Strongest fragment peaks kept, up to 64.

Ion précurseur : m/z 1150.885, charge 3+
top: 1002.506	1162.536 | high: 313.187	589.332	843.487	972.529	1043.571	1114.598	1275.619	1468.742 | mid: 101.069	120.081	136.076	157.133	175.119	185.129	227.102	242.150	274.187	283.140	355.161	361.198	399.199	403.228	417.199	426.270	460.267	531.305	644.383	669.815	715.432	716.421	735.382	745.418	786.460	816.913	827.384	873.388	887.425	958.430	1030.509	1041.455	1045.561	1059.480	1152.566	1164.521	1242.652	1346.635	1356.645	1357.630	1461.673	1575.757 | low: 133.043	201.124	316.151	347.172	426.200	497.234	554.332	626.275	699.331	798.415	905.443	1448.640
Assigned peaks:
* 1002.506 = y9
* 1162.536 = y10
* 589.332 = y5
* 1275.619 = y11
* 101.069 = Q immonium
* 175.119 = y1
* 274.187 = y2
* 417.199 = b4
* 1461.673 = y13
* 745.418 = y7
* 403.228 = y3
* 120.081 = F immonium
* 283.140 = internal PAN
* 827.384 = b8
* 1346.635 = y12
* 201.124 = b2
* 905.443 = y8
* 316.151 = b3
* 347.172 = internal FAQ
* 133.043 = C(cam) immonium
* 699.331 = b7
Best match: LSDTPANQM(ox)TPSIFAQATVDALC(cam)PC(cam)GVSVEVR, moderate, 80%; LSDTPANQMTP(ox)SIFAQATVDALC(cam)PC(cam)GVSVEVR, very low, 20%
Species: Drosophila melanogaster
Measured neutral mass: 3449.633 Da
Probably mixed in: ALQLQGMYEVHVDSMDYPEQAAEGAALAVWR [z=3] - b2 185.129, b3 313.187, y2 361.198, b4 426.270, y3 460.267, y4 531.305, b5 554.332, y7 786.460, y8 843.487, y9 972.529, y11 1114.598, y12 1242.652

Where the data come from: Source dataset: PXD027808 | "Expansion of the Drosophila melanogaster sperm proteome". Organism: Drosophila melanogaster. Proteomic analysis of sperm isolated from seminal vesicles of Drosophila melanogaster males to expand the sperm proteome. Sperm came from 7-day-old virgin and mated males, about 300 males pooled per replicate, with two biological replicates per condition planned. Recorded for this sample: strain: w1118; material: sperm from seminal vesicles; time: 7 days old; medium: cornmeal medium. Enzyme: trypsin. The instrument used was Q Exactive.